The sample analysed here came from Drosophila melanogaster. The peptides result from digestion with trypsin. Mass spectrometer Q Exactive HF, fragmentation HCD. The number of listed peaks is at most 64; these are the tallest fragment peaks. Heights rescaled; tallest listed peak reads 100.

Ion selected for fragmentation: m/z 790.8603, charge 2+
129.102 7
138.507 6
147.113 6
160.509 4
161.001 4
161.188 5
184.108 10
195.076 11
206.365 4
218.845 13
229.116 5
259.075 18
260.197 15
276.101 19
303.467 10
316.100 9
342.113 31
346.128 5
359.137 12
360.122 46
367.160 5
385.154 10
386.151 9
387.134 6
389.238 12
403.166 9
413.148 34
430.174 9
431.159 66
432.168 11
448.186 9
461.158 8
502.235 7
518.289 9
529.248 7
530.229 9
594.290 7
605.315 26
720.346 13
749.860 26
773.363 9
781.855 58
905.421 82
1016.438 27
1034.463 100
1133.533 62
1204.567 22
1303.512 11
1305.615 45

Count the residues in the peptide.
Peptide length = 14 residues.

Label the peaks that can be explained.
{"y1 +K": 147.113, "y2 +L": 260.197, "y3 +E": 389.238, "y5 +SE": 605.315, "y6 +D": 720.346, "y8 +GQ": 905.421, "y9 +E": 1034.463, "y10 +V": 1133.533, "y11 +A": 1204.567, "y12 +T": 1305.615, "b2 +QM[Oxidation]": 276.101, "b4 +TA": 448.186, "y1-H2O": 129.102, "b2-NH3": 259.075, "b3-H2O": 359.137, "b3-NH3": 360.122, "b4-H2O": 430.174, "b4-NH3": 431.159, "b5-H2O": 529.248, "b5-NH3": 530.229, "b12-H2O": 1303.512, "prec-H2O 2+": 781.855, "int(VE)": 229.116}

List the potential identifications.
QM[Oxidation]TAVEGQDSEELK
Probability correct: 99%
Alternatives: none

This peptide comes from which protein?
peptidylprolyl isomerase (Fkbp14, Q9XZ54), residues 205 to 218; it is shared, with other genes numbering 1.